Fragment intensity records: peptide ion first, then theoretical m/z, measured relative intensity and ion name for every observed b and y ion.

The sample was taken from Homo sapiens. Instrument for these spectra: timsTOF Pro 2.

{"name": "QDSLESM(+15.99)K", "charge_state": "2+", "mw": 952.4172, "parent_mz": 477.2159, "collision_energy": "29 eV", "msms": [[244.093, 232, "b2"], [381.180, 479, "y3"], [510.223, 1000, "y4"], [623.307, 212, "y5"], [710.339, 417, "y6"], [807.319, 235, "b7"], [825.366, 182, "y7"]]}

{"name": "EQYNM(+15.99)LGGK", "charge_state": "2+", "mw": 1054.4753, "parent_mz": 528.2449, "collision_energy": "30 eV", "msms": [[258.108, 373, "b2"], [261.156, 346, "y3"], [374.240, 627, "y4"], [521.275, 308, "y5"], [535.215, 378, "b4"], [635.318, 805, "y6"], [798.381, 1000, "y7"], [926.440, 281, "y8"]]}

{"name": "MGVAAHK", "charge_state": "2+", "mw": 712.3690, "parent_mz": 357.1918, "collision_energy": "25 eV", "msms": [[284.172, 550, "y2"], [288.138, 252, "b3"], [355.209, 219, "y3"], [359.175, 160, "b4"], [426.246, 647, "y4"], [525.314, 269, "y5"], [582.336, 1000, "y6"]]}

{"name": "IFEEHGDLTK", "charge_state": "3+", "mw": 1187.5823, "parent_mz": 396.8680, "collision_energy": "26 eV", "msms": [[248.160, 412, "y2"], [335.680, 710, "y6^2+"], [361.245, 405, "y3"], [400.201, 1000, "y7^2+"], [464.722, 718, "y8^2+"], [476.271, 397, "y4"], [533.293, 427, "y5"], [538.256, 947, "y9^2+"], [670.352, 969, "y6"], [799.394, 275, "y7"], [828.352, 176, "b7"], [928.437, 634, "y8"]]}

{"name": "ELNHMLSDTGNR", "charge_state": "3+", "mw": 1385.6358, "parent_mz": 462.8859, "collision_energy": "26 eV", "msms": [[289.162, 497, "y2"], [346.183, 1000, "y3"], [447.231, 987, "y4"], [494.236, 333, "b4"], [515.740, 465, "y9^2+"], [521.237, 277, "b9^2+"], [549.748, 497, "b10^2+"], [562.258, 761, "y5"], [572.762, 591, "y10^2+"], [606.769, 384, "b11^2+"], [625.276, 579, "b5"], [649.290, 327, "y6"], [738.360, 440, "b6"], [762.374, 321, "y7"], [825.392, 358, "b7"], [893.415, 516, "y8"], [940.419, 698, "b8"], [1030.474, 396, "y9"]]}

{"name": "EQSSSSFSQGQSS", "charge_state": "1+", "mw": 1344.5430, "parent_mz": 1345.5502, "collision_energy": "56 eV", "msms": [[432.173, 174, "b4"], [506.221, 580, "y5"], [593.253, 1000, "y6"], [606.237, 290, "b6"], [740.321, 362, "y7"], [753.305, 457, "b7"], [827.353, 406, "y8"], [840.337, 420, "b8"], [914.385, 326, "y9"], [968.396, 109, "b9"], [1025.417, 239, "b10"], [1088.449, 377, "y11"], [1153.476, 261, "b11"], [1240.508, 333, "b12"]]}

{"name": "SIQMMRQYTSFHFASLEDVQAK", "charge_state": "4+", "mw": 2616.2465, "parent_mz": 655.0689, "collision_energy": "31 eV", "msms": [[329.182, 587, "b3"], [346.208, 734, "y3"], [445.277, 798, "y4"], [519.747, 853, "b8^2+"], [560.304, 798, "y5"], [570.270, 459, "b9^2+"], [622.817, 477, "y11^2+"], [689.346, 486, "y6"], [739.867, 963, "y13^2+"], [790.391, 679, "y14^2+"], [802.430, 284, "y7"], [864.903, 587, "b14^2+"], [871.923, 1000, "y15^2+"], [875.423, 789, "b7"], [889.463, 807, "y8"], [960.500, 468, "y9"], [1038.486, 395, "b8"], [1107.568, 211, "y10"], [1145.043, 725, "y19^2+"]]}

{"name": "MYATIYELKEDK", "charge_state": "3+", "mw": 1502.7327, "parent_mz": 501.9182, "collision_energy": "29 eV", "msms": [[262.140, 530, "y2"], [295.111, 437, "b2"], [391.182, 437, "y3"], [467.196, 73, "b4"], [519.277, 649, "y4"], [519.279, 1000, "y8^2+"], [605.322, 457, "y10^2+"], [632.361, 292, "y5"], [686.853, 523, "y11^2+"], [761.404, 318, "y6"], [924.467, 457, "y7"], [1037.551, 245, "y8"], [1138.599, 152, "y9"], [1209.636, 404, "y10"]]}

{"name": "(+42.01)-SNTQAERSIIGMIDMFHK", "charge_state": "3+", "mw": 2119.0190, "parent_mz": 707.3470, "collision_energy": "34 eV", "msms": [[244.093, 507, "b2"], [284.172, 162, "y2"], [345.140, 237, "b3"], [395.699, 579, "y6^2+"], [431.240, 286, "y3"], [489.730, 320, "y8^2+"], [515.252, 105, "b9^2+"], [544.236, 380, "b5"], [546.272, 1000, "y9^2+"], [562.281, 432, "y4"], [571.794, 244, "b10^2+"], [600.304, 244, "b11^2+"], [677.308, 519, "y5"], [724.381, 538, "y12^2+"], [779.880, 45, "b14^2+"], [788.902, 432, "y13^2+"], [790.392, 274, "y6"], [824.421, 259, "y14^2+"], [829.380, 331, "b7"], [888.450, 113, "y15^2+"], [916.412, 316, "b8"], [921.432, 267, "y7"], [938.974, 41, "y16^2+"], [978.454, 293, "y8"], [987.464, 222, "b17^2+"], [995.995, 323, "y17^2+"], [1029.496, 410, "b9"], [1091.538, 41, "y9"], [1142.580, 308, "b10"], [1199.601, 79, "b11"]]}